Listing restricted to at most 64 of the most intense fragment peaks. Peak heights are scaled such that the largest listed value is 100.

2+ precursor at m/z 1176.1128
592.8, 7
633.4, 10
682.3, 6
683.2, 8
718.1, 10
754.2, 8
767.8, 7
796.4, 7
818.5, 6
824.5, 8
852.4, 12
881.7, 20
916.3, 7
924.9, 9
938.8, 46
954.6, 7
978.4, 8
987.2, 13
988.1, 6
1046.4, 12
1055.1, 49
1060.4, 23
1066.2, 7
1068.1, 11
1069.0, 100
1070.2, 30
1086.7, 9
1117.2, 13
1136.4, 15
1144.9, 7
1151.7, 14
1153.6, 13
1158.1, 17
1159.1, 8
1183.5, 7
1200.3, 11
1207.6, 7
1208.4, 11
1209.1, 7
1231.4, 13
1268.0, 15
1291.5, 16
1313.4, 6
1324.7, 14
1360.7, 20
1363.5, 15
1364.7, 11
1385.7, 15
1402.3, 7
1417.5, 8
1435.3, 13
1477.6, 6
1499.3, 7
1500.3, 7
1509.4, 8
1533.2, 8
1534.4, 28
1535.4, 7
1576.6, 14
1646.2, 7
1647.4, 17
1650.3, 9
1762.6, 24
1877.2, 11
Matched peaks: no ion series assigned
ID: unidentified
Measured neutral mass: 2350.211 Da

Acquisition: The study's record names Homo sapiens and Mus musculus. The sample: material: hippocampus; tmt channels: Ubqln2 knockout and wild type littermates mixed; method: TMT10-plex SPS-MS3, Orbitrap Fusion; fraction: 10. Proteins were subjected to digestion with trypsin. Fragmentation: CID. Fragment m/z values are accurate only to about 0.5.